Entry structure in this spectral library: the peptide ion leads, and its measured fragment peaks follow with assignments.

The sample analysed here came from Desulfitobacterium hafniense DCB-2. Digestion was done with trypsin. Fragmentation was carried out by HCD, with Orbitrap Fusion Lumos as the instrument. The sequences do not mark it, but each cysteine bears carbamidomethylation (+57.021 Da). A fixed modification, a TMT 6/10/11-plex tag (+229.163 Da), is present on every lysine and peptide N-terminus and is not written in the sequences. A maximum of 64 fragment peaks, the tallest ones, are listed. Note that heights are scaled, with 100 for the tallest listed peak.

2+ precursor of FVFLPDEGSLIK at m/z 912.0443
173.1502:3.2%
175.1569:1.8%
176.1603:3.1%
178.2530:2.4%
186.1536:2.9%
188.1603:4.3%
213.0878:4.5% int PD
219.1497:2.4% int VF-28
229.1678:2.0%
230.1711:67.1% cleaved tag
247.1452:3.4% int VF
342.1312:6.8% int PDE
349.2455:25.0% a1
376.2380:2.1%
376.2777:40.9% y1
377.2407:70.4% b1
399.1530:5.8% int PDEG
448.3147:19.3% a2
468.1748:4.5%
475.3259:2.8%
476.3097:75.3% b2
486.1855:4.6% int PDEGS
489.3626:22.2% y2
553.2645:3.1%
571.2750:6.3%
579.3889:2.8%
581.2595:7.1%
595.3839:21.6% a3
599.2701:6.2% int PDEGSL
602.4470:9.5% y3
622.3936:2.2%
623.3788:100.0% b3
684.3599:3.3%
689.4797:7.0% y4
694.3438:1.9%
708.4686:13.9% a4
712.3548:3.6%
736.4636:48.7% b4
746.5015:17.0% y5
857.5335:5.4% y6-18
858.4606:2.2%
875.5446:22.9% y6
929.4983:2.5%
930.4981:3.3%
932.5081:1.9%
933.5059:2.0%
948.5443:10.7% b6
990.5724:7.7% y7
1069.6149:5.7% y8-18
1077.5873:4.3% b7
1087.6254:75.6% y8
1134.6084:2.6% b8
1193.6483:2.5% a9
1200.7100:13.4% y9
1203.6312:2.7% b9-18
1221.6417:6.3% b9
1334.7258:3.8% b10
1347.7784:11.7% y10
1446.8470:5.2% y11
1447.8130:3.1% b11
1593.9169:2.4%
1664.9554:3.7%
1665.9537:5.1%
1667.9631:3.4%
How sure: 99%

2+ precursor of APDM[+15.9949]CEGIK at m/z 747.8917
173.1500:3.6%
175.1568:2.5%
176.1602:8.1%
178.2489:9.9%
178.2554:18.0%
186.1536:2.9%
188.1604:3.2%
193.6099:2.4%
213.0875:4.0%
230.1709:82.1% cleaved tag
244.0760:2.6%
273.2133:41.7% a1
296.1250:4.7%
301.2083:54.1% b1
347.0004:2.5%
347.0172:2.4%
376.2771:31.2% y1
485.2934:6.6% a3
489.3627:6.7% y2
513.2891:27.1% b3
546.3834:30.1% y3
565.7920:4.1%
585.1987:2.7%
592.1128:2.5%
596.3272:3.2% b4-64
600.3946:4.4%
613.3523:2.9%
628.3771:4.6%
642.2184:3.8%
657.3790:16.1%
657.4160:3.2% y4-18
671.3035:3.1%
671.3925:3.0%
673.3657:13.3%
675.4268:13.0% y4
715.8918:100.0% precursor-64^2
727.3121:4.5%
728.3621:3.3%
729.4372:2.6%
740.3782:4.5%
756.3541:2.7% b5-64
786.4549:3.0%
835.4587:9.5% y5
857.4055:4.1%
918.4940:34.3% y6-64
942.4225:8.8% b7-64
968.5450:2.5%
972.4496:4.9%
1013.5488:6.1%
1027.5095:7.4%
1033.5194:6.7% y7-64
1055.5083:5.9% b8-64
1072.5378:2.5%
1073.5150:3.5%
1130.5745:62.8% y8-64
1194.5751:5.4% y8
1201.6106:14.8%
1255.6274:5.5%
1272.6495:21.2%
1273.6473:35.7%
1275.6580:9.9%
1276.5491:2.6%
1276.6541:11.7%
1336.6475:3.7%
How sure: 99%

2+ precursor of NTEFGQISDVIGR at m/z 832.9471
110.0716:6.4%
120.0811:12.3% Imm-F
158.0928:17.9% y1-17
175.1194:36.8% y1
175.1566:5.4%
176.1601:6.9%
178.2500:28.4%
178.2567:12.7%
185.1653:9.7%
186.0878:11.0% int GQ
186.1534:4.8%
188.1601:8.5%
215.1145:23.9% y2-17
222.1241:7.5%
230.1708:68.1% cleaved tag
232.1410:15.1% y2
302.1355:10.8% int SDV
316.2193:14.4% a1
328.1988:12.8% y3-17
333.1566:16.5% int FGQ
344.2144:37.6% b1
345.2254:14.5% y3
376.2772:7.9%
415.2196:6.6% int ISDV
417.2673:17.3% a2
444.2942:100.0% y4
445.2627:18.5% b2
454.2782:7.9%
489.3622:8.2%
530.2787:5.3%
542.2949:5.7% y5-17
546.3099:17.9% a3
556.2938:5.4% b3-18
559.3212:10.2% y5
574.3053:59.2% b3
646.3526:12.1% y6
693.3793:9.5% a4
721.3735:35.2% b4
759.4362:11.3% y7
762.4048:5.6%
778.3953:27.2% b5
795.4211:11.6%
823.9383:5.4% precursor-18^2
878.4600:16.5% a6
889.4299:4.8% b6-17
906.4541:68.3% b6
944.5168:26.6% y9
1019.5377:11.6% b7
1091.5858:39.4% y10
1202.6163:4.9% y11-18
1203.5900:4.9% b9-18
1204.5718:9.1% b9-17
1220.6283:12.5% y11
1221.5968:52.1% b9
1320.6630:9.5% b10
1321.6737:20.1% y12
1418.6941:6.0%
1435.7177:9.7%
1489.7341:12.6%
1492.7412:6.7%
1506.7548:27.9%
1507.7544:36.0%
1509.7653:19.2%
1510.7629:25.6%
How sure: 99%

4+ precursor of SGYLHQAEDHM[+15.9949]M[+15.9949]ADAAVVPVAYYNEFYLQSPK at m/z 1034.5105
136.0764:25.2% Imm-Y
169.1345:19.1% int VP-28
197.1295:21.5% int VP
230.1715:17.1% cleaved tag
244.0942:9.2% int NE
268.1671:30.0% int PVA
278.1151:8.3% int YN
299.1408:5.6%
376.2783:26.4% y1
391.1637:6.6% int NEF
403.2364:8.6%
407.1586:7.3% int YNE
431.2316:8.5% int PVAY
473.3319:100.0% y2
537.2908:7.3% b3
542.3539:5.3% y3-18
560.3644:48.0% y3
595.6067:4.3%
615.8052:5.1% b9^2
616.6050:12.5% b14^3
640.2844:15.1% b15^3
640.6187:20.0% b15^3 13C
650.3756:12.3% b4
663.9636:12.3% b16^3
670.3378:7.1%
670.4128:6.6% y4-18
671.3979:11.5% y4-17
684.3354:10.8% b10^2
688.4239:24.8% y4
725.8541:5.6%
757.8533:7.8% b11^2
787.4355:10.4% b5
799.3721:5.7%
801.5087:21.6% y5
834.8916:4.3%
837.3829:5.3%
860.4056:9.5%
892.4047:20.8%
895.9245:6.8%
915.4947:7.7% b6
924.4042:14.2% b14^2
927.9235:17.3%
928.4249:21.9%
931.4428:9.2%
954.9379:4.5%
959.9229:16.1% b15^2
963.4421:26.2%
964.5728:12.7% y6
980.9776:4.8%
986.5320:4.2% b7
986.9370:4.2% b16-17^2
995.4415:31.3% b16^2
999.4802:5.4%
1012.9767:15.0%
1031.4817:5.9%
1044.9758:19.0% b17^2
1045.4773:28.5% b17^2 13C
1062.5110:7.7%
1094.5100:11.0% b18^2
1095.0118:17.7% b18^2 13C
1111.6418:5.7% y7
1115.5754:6.1% b8
1230.6024:12.3% b9
1367.6619:4.0% b10
How sure: 99%

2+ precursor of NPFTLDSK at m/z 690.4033
120.0813:1.8% Imm-F
173.1503:8.4%
175.1571:4.2%
176.1604:8.1%
178.2527:1.7%
186.1537:6.0%
188.1604:8.1%
217.1345:10.7% int PF-28
229.1678:1.9%
230.1712:100.0% cleaved tag
245.1296:7.6% int PF
247.1979:1.8%
249.1245:1.7% int FT
299.1931:5.2%
300.2247:1.9%
316.2198:33.7% a1
325.1198:2.0%
328.1671:4.9% int PFT-18
344.2150:76.4% b1
345.1989:1.7%
346.1778:8.8% int PFT
376.2778:22.2% y1
441.2685:9.4% b2
445.2993:1.7% y2-18
463.3103:72.3% y2
489.3628:1.8%
556.2795:1.7%
560.3421:9.3% a3
571.3110:2.4% b3-17
574.2899:5.7% int PFTLD
578.3378:25.1% y3
588.3376:14.5% b3
645.3591:3.1%
661.3909:4.9%
668.3914:1.9%
671.3747:3.3% b4-18
681.3987:2.5% precursor-18^2
681.8907:9.2% precursor-17^2
748.4435:1.6%
774.4662:3.4% y5-18
784.4593:2.5% b5-18
792.4703:24.9% y5
802.4692:6.1% b5
807.4283:2.2%
878.4658:3.8%
879.4654:4.6%
881.4758:2.7%
882.4737:3.2%
900.4707:2.3% b6-17
917.4976:23.9% b6
939.5394:10.9% y6
992.5668:2.1%
1004.5301:3.4% b7
1018.5818:5.7% y7-18
1022.5405:3.9%
1036.5925:59.9% y7
1133.6119:2.6%
1150.6359:8.1%
1204.6533:3.6%
1207.6592:3.2%
1221.6744:15.5%
1222.6729:19.1%
1224.6819:12.3%
1225.6803:12.6%
How sure: 99%

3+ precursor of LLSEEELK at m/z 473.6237
102.0552:28.7% Imm-E
120.0810:6.9%
173.1500:2.1%
176.1600:2.1%
178.2507:3.5%
188.1600:1.9%
195.0769:2.9%
197.1289:8.1%
199.0717:3.5% int SE-18
213.0874:2.4%
215.1395:1.9%
217.0823:2.7% int SE
230.1707:47.2% cleaved tag
230.1775:2.5%
231.0981:2.4% int EE-28
241.0824:11.2% int EE-18
245.1840:2.3% y2^2
248.1814:2.0%
259.0931:4.7% int EE
301.2082:1.8%
308.1615:1.9%
315.2604:12.0% a1
330.2711:2.0%
331.2552:2.4%
343.2554:38.9% b1
345.1981:2.2%
358.2298:1.9%
359.2142:2.5%
359.2506:1.9% y1-17
360.2171:4.7%
375.2746:1.7%
376.2771:100.0% y1
386.2615:6.1%
428.3449:5.3% a2
445.3011:4.5%
446.2457:3.8%
456.3401:35.8% b2
471.3146:2.7%
486.2891:6.7%
489.3617:50.2% y2
515.3777:4.2% a3
525.3617:19.3% b3-18
543.3724:30.3% b3
584.3993:3.1%
585.3578:3.7%
600.3939:7.9% y3-18
618.4045:17.7% y3
626.4097:2.5%
629.3486:2.1%
644.4205:15.6% a4
654.4047:6.9% b4-18
672.4151:41.8% b4
685.4119:1.8%
711.4258:2.2%
729.4366:2.6% y4-18
745.3235:2.0%
746.3266:4.9%
747.4473:4.4% y4
773.4630:11.2% a5
801.4579:31.3% b5
884.4952:1.7%
902.5061:6.9% a6
912.4886:1.7% b6-18
930.5006:13.5% b6
How sure: 99%